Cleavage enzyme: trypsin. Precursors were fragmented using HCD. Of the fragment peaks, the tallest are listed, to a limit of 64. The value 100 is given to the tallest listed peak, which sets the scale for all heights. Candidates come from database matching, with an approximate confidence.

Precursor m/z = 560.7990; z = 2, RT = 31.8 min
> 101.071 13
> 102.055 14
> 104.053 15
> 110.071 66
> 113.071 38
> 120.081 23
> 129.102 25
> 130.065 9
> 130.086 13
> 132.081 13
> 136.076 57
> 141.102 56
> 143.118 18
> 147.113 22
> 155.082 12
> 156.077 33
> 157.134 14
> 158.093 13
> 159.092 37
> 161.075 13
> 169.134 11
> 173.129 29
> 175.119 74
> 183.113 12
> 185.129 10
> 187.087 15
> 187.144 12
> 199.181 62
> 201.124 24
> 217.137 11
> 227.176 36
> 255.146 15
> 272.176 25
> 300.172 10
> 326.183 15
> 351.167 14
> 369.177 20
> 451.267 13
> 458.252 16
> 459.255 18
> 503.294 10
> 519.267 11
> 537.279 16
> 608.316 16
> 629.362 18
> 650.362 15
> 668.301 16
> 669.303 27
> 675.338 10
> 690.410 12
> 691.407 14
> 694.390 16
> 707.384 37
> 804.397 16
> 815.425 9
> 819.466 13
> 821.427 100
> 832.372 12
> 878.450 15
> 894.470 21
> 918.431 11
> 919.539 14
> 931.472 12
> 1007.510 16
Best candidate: IWNGSAFVAR 0.99
Chemical formula: C52H77N15O13
Precursor mass error: +0.8 ppm
Matched intensity: 26%
Backbone bonds with an ion: 5 of 9
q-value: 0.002
Observed mass: 1119.583 Da
Order not fixed by the main ion series: S5-A9
Fragment assignments: y8 821.43; y1 175.12; y7 707.38; Imm-W 159.09; a2 272.18; Imm-F 120.08; y8-NH3 804.40; y9 1007.51; y6 650.36; y1-NH3 158.09; b2 300.17